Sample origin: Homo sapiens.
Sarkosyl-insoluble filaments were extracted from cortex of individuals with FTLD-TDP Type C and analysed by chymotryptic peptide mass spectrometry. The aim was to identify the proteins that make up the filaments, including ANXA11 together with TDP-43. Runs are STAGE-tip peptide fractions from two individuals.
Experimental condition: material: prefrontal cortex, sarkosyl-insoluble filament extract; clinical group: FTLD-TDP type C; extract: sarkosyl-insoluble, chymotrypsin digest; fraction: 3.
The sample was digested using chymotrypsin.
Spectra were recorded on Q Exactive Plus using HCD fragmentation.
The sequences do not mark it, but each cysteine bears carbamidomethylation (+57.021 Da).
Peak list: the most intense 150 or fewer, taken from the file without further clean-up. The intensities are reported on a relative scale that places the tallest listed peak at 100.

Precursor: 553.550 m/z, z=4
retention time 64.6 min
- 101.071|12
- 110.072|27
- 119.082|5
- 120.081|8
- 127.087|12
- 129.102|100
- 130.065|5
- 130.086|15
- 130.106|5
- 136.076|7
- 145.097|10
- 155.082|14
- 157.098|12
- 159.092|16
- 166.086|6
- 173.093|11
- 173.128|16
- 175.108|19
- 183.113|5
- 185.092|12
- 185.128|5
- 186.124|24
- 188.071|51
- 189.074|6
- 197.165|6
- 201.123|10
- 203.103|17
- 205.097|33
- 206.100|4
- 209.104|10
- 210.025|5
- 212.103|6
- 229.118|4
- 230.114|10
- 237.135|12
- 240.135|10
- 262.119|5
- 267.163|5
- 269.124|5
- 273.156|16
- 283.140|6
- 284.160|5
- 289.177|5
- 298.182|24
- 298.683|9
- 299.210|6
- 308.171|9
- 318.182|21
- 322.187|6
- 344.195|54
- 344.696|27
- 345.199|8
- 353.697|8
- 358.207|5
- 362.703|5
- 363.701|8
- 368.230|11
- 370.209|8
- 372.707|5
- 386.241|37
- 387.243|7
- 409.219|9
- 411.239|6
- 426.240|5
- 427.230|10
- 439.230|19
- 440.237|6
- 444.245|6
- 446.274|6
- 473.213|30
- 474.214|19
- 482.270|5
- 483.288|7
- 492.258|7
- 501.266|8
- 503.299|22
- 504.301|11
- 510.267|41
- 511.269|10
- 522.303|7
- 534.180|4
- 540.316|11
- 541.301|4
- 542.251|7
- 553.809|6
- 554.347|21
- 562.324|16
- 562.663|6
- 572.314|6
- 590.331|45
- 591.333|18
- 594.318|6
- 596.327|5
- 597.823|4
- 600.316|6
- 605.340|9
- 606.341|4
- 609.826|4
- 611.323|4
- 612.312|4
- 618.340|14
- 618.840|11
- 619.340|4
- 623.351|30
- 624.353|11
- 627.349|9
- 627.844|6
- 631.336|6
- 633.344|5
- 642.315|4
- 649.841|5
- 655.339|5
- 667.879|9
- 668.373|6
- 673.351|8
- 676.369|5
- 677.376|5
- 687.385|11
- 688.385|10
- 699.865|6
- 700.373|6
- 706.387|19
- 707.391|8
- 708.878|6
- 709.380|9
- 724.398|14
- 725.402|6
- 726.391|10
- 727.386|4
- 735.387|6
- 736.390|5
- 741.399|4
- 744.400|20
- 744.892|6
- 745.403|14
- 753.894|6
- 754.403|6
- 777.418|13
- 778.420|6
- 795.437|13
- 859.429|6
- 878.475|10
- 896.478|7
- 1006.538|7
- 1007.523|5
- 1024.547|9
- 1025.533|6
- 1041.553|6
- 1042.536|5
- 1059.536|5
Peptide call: TTVHAITATQKTVDGPSGKLW
Probability correct: 99%
Modified residues: none
Elemental formula: C98H159N27O31
Matched intensity: 64%
Backbone bonds with an ion: 18 of 20
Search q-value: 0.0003
From protein: Glyceraldehyde-3-phosphate dehydrogenase (GAPDH, P04406)
Location: 176-196
Observed mass: 2210.171 Da
Cleavage: one end was not made by the enzyme
Order not shown by the fragments: V3-H4
Peak assignments: y1 (205.097); y2 (318.182); y3 (446.274); y4 (503.299); y5 (590.331); y6 (687.385); y6^2 (344.195); y7 (744.400); y7^2 (372.707); y8 (859.429); y10 (1059.536); y11^2 (594.318); y13^2 (708.878); b2 (203.103); b4 (439.230); b5 (510.267); b6 (623.351); b7 (724.398); b7^2 (362.703); b8 (795.437); b9 (896.478); b10 (1024.547); b12^2 (627.349); y5-18 (572.314); y7-18 (726.391); y7-18^2 (363.701); y12-17^2 (649.841); y13-18^2 (699.865); y14-18^2 (735.387); b2-18 (185.092); b3-18 (284.160); b5-18 (492.258); b6-18 (605.340); b7-18 (706.387); b7-18^2 (353.697); b8-18 (777.418); b9-18 (878.475); b10-18 (1006.538); b10-17 (1007.523); b12-18^2 (618.340); b13-18^2 (667.879); b15-18^2 (753.894); a2 (175.108); a5 (482.270); int GP-28 (127.087); int TA-28 (145.097); int GP (155.082); int TA (173.093); int TV-28 (173.128); int TV-18 (183.113); int AI (185.128); int GK (186.124); int TV (201.123); int HA (209.104); int TQ-18 (212.103); int TQ (230.114); int VH (237.135); int SGK (273.156); int GKL (299.210); int VHA (308.171); int HAI (322.187); int TQK (358.207); int PSGK (370.209); int SGKL (386.241); int TVHA (409.219); int KTVD (444.245); imm(Q) (101.071); imm(H) (110.072); imm(W) (159.092); y1 iso1 (206.100); y6^2 iso1 (344.696); y6^2 iso2 (345.199); int SGKL iso1 (387.243); b4 iso1 (440.237); y4 iso1 (504.301); b5 iso1 (511.269); y5 iso1 (591.333); b6-18 iso1 (606.341); b12-18^2 iso1 (618.840); b12-18^2 iso2 (619.340); b6 iso1 (624.353); y6 iso1 (688.385); b7-18 iso1 (707.391); y13^2 iso1 (709.380); b7 iso1 (725.402); y7 iso1 (745.403); b8-18 iso1 (778.420)